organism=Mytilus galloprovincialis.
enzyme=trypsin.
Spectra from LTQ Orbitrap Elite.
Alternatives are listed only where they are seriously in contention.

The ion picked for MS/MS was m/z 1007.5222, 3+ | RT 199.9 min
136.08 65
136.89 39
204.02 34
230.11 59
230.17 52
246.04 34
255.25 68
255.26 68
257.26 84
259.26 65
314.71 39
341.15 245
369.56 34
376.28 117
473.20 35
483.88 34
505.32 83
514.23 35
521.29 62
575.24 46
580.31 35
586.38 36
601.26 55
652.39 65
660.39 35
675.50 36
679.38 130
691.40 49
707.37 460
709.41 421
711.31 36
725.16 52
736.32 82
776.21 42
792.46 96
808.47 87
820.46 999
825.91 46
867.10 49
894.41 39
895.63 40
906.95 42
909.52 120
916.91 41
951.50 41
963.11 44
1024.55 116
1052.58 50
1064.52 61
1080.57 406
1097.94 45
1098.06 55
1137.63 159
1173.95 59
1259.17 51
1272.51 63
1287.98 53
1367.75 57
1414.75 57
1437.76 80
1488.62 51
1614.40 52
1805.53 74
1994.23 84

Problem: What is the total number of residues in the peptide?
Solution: 23 residues.

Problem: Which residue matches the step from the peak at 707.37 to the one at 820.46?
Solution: A residue mass of 113.08, that of leucine or isoleucine (L/I), matches the observed gap of 113.09.

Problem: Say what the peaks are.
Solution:
y1	376.28
y2	505.32
y3	652.39
y4	709.41
y5	808.47
y6	909.52
y7	1024.55
y8	1137.63
y12	1437.76
b3	521.29
b4	707.37
b5	820.46
b7	1080.57
y4-H2O	691.40
a4	679.38
a5	792.46
a7	1052.58
int AAS	230.11
int PDQ	341.15
int PYPD	473.20
int PDQYA	575.24
int PYPDQ	601.26
imm. Y	136.08
intact tag	230.17

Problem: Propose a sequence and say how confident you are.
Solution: [+229.1629]-GSFWIPYPDQYAASALDTVGFEK[+229.1629]
Certainty: confident
Runners-up: none close

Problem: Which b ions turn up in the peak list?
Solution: b3, b4, b5 and b7.

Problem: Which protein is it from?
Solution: 17 beta-hydroxysteroid dehydrogenase 12 (U3GLV7), residues 254 to 276 (shared; other genes: 1).

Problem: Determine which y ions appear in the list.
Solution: y1, y2, y3, y4, y5, y6, y7, y8 and y12.

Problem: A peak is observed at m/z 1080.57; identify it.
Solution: The signal at m/z 1080.57 corresponds to b7, namely the first 7 residues (GSFWIPY), charge 1+.